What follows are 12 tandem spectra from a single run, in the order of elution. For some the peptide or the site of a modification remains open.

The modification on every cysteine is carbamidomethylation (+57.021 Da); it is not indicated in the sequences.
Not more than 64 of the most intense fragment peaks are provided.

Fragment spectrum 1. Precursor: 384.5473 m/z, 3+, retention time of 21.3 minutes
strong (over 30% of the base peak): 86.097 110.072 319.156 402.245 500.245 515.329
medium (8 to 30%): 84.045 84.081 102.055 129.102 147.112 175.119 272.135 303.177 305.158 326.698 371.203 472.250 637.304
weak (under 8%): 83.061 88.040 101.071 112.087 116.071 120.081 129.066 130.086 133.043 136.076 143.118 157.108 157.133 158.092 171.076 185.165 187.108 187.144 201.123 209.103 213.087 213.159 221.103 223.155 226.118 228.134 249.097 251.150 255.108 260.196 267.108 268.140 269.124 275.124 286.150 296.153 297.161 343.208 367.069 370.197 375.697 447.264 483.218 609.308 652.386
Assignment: RDVEHLVQR (prob. 99%)
Interpreted peaks: 175.119 [y1]; 303.177 [y2]; 402.245 [y3]; 515.329 [y4]; 652.386 [y5]; 326.698 [y5++]; 272.135 [b2]; 371.203 [b3]; 500.245 [b4]; 637.304 [b5]; 319.156 [b5++]; 375.697 [b6++]; 157.108 [y1-H2O]; 158.092 [y1-NH3]; 286.150 [y2-NH3]; 255.108 [b2-NH3]; 483.218 [b4-NH3]; 343.208 [a3]; 472.250 [a4]; 609.308 [a5]; 185.165 [int. LV-CO]; 213.159 [int. LV]; 223.155 [int. HL-CO]; 228.134 [int. VQ]; 249.097 [int. EH-H2O]; 251.150 [int. HL]; 267.108 [int. EH]; 84.045 [E-H2O immonium]; 86.097 [L/I immonium]; 88.040 [D immonium]; 101.071 [Q immonium]; 102.055 [E immonium]; 110.072 [H immonium]; 112.087 [R-NH3 immonium]

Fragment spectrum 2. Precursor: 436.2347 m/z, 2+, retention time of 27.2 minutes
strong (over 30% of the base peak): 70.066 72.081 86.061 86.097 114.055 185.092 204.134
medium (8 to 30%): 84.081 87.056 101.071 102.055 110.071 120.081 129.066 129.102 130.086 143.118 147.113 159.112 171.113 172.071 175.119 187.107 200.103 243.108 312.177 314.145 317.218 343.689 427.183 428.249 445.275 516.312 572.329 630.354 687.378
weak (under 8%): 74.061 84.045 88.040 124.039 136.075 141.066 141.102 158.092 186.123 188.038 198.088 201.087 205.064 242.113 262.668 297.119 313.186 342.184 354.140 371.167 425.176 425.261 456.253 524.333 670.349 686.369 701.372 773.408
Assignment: [+42.0106]-AAGNAQIGK (prob. 99%)
Interpreted peaks: 147.113 [y1]; 204.134 [y2]; 317.218 [y3]; 445.275 [y4]; 516.312 [y5]; 630.354 [y6]; 687.378 [y7]; 114.055 [b1]; 185.092 [b2]; 242.113 [b3]; 129.102 [y1-H2O]; 130.086 [y1-NH3]; 186.123 [y2-H2O]; 187.107 [y2-NH3]; 428.249 [y4-NH3]; 670.349 [y7-NH3]; 86.061 [a1]; 243.108 [int. AGN]; 313.186 [int. AQI]; 314.145 [int. NAQ]; 371.167 [int. GNAQ]; 84.045 [Q-NH3 immonium]; 84.081 [K-NH3 immonium]; 86.097 [L/I immonium]; 87.056 [N immonium]; 101.071 [Q immonium]

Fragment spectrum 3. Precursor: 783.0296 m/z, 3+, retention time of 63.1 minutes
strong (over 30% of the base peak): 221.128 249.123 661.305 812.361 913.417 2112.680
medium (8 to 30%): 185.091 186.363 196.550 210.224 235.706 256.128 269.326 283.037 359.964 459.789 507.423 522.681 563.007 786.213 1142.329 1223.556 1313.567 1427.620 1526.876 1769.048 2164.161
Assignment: TFTTAPTTVNKEDEGFMESNK (prob. 90%)
Interpreted peaks: 812.361 [y7]; 1313.567 [y11]; 1427.620 [y12]; 913.417 [y16++]; 249.123 [b2]; 221.128 [a2]

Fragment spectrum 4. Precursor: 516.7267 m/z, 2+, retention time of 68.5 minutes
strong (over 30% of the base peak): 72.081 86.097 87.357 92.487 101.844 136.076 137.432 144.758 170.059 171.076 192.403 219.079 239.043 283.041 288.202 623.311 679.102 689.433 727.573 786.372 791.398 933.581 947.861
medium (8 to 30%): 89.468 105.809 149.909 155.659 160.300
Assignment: DMYGYDIR (prob. 90%)
Interpreted peaks: 288.202 [y2]; 623.311 [y5]; 786.372 [y6]; 219.079 [a2]; 86.097 [L/I immonium]; 136.076 [Y immonium]

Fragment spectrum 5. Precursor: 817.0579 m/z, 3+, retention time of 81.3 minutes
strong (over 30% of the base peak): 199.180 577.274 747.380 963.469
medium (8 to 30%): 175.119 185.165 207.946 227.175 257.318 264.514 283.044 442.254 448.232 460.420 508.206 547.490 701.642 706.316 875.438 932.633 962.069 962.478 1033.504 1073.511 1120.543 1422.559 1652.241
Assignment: ILEACGGHSIGAYSASQGIECIR (prob. 90%)
Interpreted peaks: 175.119 [y1]; 448.232 [y3]; 577.274 [y4]; 747.380 [y6]; 875.438 [y7]; 962.478 [y8]; 1033.504 [y9]; 1120.543 [y10]; 227.175 [b2]; 199.180 [a2]

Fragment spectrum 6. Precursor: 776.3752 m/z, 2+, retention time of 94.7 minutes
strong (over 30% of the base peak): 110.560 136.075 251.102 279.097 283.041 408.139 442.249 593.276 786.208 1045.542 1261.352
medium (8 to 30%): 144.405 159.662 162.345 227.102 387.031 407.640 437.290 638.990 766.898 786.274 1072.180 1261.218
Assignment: YDEVPELLSETEK (prob. 90%)
Interpreted peaks: 593.276 [y5]; 1045.542 [y9]; 279.097 [b2]; 408.139 [b3]; 251.102 [a2]; 227.102 [int. PE]; 136.075 [Y immonium]

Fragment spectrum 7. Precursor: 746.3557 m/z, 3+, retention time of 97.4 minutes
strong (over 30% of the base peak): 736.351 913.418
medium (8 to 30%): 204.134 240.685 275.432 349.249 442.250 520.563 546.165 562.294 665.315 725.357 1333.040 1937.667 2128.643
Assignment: HNNWIAPTVYQGMYNATTR (prob. 90%)
Interpreted peaks: 562.294 [y5]; 725.357 [y6]; 913.418 [y8]; 665.315 [b5]; 736.351 [b6]

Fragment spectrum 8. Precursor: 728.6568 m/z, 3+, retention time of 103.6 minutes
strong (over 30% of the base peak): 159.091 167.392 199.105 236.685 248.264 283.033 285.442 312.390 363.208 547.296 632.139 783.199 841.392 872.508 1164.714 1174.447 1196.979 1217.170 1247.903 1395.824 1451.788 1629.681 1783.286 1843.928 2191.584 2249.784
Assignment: SGGDWGEEIRECNFPFQR (prob. 60%)
Interpreted peaks: 547.296 [y4]; 841.392 [y13++]; 159.091 [W immonium]

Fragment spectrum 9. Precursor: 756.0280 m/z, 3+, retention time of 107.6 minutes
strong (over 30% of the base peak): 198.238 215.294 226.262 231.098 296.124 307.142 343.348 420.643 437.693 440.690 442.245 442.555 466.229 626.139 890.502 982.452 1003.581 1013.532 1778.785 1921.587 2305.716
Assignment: ETTEPLDTHFLLADNVYCK (prob. 60%)
Interpreted peaks: 307.142 [y2]; 982.452 [y8]; 231.098 [b2]

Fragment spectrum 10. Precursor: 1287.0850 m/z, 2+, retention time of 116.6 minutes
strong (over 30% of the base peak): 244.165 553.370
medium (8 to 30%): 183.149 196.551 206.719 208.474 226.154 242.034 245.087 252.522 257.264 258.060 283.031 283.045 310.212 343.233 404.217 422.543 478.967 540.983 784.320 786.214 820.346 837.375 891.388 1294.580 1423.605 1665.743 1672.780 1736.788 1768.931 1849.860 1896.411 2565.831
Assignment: GGSGSTYNLALEEDCM[+15.9949]FGDPIVPK (prob. 90%)
Interpreted peaks: 244.165 [y2]; 343.233 [y3]; 553.370 [y5]; 1294.580 [y11]; 1423.605 [y12]; 1665.743 [y14]; 1736.788 [y15]; 1849.860 [y16]; 837.375 [b9]; 226.154 [y2-H2O]; 1672.780 [y15-CH4SO]; 820.346 [b9-NH3]; 891.388 [b10-NH3]; 310.212 [int. PIV]

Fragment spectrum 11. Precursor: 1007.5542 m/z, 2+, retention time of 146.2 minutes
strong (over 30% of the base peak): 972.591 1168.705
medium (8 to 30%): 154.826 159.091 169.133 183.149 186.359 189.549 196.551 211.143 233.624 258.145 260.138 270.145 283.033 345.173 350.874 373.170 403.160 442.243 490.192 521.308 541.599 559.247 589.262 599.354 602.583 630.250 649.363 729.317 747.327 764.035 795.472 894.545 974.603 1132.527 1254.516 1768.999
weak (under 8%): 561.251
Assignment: VSTWDTGVPVPLLQFVGAK (prob. 90%)
Interpreted peaks: 521.308 [y5]; 649.363 [y6]; 972.591 [y9]; 1168.705 [y11]; 589.262 [b5]; 747.327 [b7]; 258.145 [y3-NH3]; 270.145 [b3-H2O]; 729.317 [b7-H2O]; 183.149 [int. PL-CO]; 211.143 [int. PL]; 373.170 [int. DTGV]; 403.160 [int. TWD]; 490.192 [int. STWD]; 599.354 [int. PLLQF]; 159.091 [W immonium]

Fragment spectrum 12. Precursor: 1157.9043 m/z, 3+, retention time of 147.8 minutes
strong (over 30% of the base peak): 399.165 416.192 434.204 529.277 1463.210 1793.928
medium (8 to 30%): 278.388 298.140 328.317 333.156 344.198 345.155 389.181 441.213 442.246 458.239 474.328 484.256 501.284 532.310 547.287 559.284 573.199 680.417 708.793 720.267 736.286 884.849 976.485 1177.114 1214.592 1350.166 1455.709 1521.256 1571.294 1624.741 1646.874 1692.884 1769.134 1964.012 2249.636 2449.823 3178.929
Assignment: ANFTLPEACDFLEAVTYAELQREEAETLLK (prob. 90%)
Interpreted peaks: 474.328 [y4]; 1692.884 [y14]; 1793.928 [y15]; 1177.114 [y20++]; 1350.166 [y23++]; 1463.210 [y25++]; 333.156 [b3]; 434.204 [b4]; 547.287 [b5]; 458.239 [y8-NH3++]; 416.192 [b4-H2O]; 529.277 [b5-H2O]; 298.140 [int. PEA]; 573.199 [int. PEACD]; 720.267 [int. PEACDF]

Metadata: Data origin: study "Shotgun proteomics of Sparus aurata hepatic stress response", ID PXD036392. Sample species: Sparus aurata. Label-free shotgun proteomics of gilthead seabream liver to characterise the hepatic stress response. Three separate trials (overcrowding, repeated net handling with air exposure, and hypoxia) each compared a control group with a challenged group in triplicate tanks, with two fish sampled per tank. Conditions of this sample: material: liver; trial: net handling; time: 45 days. enzyme=trypsin. The experiment used Q Exactive as its mass spectrometer.